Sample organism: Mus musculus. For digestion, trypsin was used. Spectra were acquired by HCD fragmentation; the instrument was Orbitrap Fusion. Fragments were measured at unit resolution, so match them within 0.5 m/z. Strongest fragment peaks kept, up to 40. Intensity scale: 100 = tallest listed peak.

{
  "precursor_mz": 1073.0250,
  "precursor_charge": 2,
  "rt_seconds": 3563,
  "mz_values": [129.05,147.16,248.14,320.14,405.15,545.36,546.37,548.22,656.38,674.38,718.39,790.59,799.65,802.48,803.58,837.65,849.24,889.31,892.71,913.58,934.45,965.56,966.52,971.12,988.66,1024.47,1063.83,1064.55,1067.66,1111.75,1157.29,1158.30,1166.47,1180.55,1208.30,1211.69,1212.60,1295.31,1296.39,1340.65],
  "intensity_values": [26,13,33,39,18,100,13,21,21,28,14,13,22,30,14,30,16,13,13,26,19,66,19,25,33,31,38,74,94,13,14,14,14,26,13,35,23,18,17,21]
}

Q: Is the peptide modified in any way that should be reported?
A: No, nothing to report.

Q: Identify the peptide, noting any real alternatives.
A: FGDLDEQEFVYKEPSITK
Conf.: confident, 99%

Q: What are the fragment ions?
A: 147.16 [y1] | 248.14 [y2] | 545.36 [y5] | 674.38 [y6] | 802.48 [y7] | 965.56 [y8] | 1211.69 [y10] | 1340.65 [y11] | 799.65 [y13(2+)] | 913.58 [y15(2+)] | 971.12 [y16(2+)] | 320.14 [b3] | 548.22 [b5] | 934.45 [b8] | 1180.55 [b10] | 129.05 [y1-H2O] | 656.38 [y6-H2O] | 790.59 [y13-H2O(2+)] | 405.15 [a4] | 1063.83 [prec-H2O(2+)] | 546.37 [y5 13C] | 803.58 [y7 13C] | 966.52 [y8 13C] | 1212.60 [y10 13C]

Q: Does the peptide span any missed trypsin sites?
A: 1 missed, following K12.

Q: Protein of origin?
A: Dedicator of cytokinesis protein 6 (Dock6, Q8VDR9), residues 1794 to 1811 (shared; other genes: 1).

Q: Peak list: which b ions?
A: b3, b5, b8 and b10.